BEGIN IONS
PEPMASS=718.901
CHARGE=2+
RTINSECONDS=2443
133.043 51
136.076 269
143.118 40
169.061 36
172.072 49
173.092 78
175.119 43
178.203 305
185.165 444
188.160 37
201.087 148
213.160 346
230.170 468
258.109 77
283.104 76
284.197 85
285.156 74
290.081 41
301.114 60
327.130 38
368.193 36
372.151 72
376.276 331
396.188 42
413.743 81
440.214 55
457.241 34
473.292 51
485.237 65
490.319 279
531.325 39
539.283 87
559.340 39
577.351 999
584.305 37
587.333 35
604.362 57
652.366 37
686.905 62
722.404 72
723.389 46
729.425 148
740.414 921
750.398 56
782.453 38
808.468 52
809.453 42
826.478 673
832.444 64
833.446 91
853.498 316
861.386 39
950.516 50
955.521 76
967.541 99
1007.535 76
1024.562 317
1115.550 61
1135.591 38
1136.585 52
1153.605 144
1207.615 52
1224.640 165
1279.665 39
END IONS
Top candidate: LVAEGNLYSNK(tmt) (prob. 0.99)
Modifications: a TMT 6/10/11-plex tag on K11; Formula: C61[13C]4H106N15[15N]O20; Calculated mass: 1435.7874 Da; Share of listed intensity explained: 71%; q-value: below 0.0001; Species: Mus musculus; Observed mass: 1435.787 Da; Order not shown by the fragments: L1-V2
What each peak is: imm. Y 136.076; internal GN 172.072; internal AE-CO 173.092; a2 185.165; internal AE 201.087; b2 213.160; tag ion 230.170; internal AEG 258.109; internal EGN-H2O 283.104; b3 284.197; internal GNL 285.156; internal EGN 301.114; internal AEGN 372.151; y1 376.276; y2-NH3 473.292; y2 490.319; y3-H2O 559.340; y3 577.351; b6 584.305; y4-H2O 722.404; y4-NH3 723.389; y4 740.414; y5 853.498; y6-NH3 950.516; y6 967.541; y7-NH3 1007.535; y7 1024.562; y8-H2O 1135.591; y8-NH3 1136.585; y8 1153.605; y9-NH3 1207.615; y9 1224.640

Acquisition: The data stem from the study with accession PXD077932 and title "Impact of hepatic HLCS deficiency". Species: Mus musculus. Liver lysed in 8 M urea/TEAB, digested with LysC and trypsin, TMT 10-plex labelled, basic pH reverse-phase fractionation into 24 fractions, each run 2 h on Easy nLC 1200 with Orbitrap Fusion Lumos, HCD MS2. Sample conditions: run type: fraction series; material: liver; genotype: Hlcs floxed; time: 24 h fasted; tmt mix: eGFP-injected control and iCre-injected Hlcs liver knockout; fraction: 16. Digestion was done with trypsin. Instrument: Orbitrap Fusion Lumos, HCD.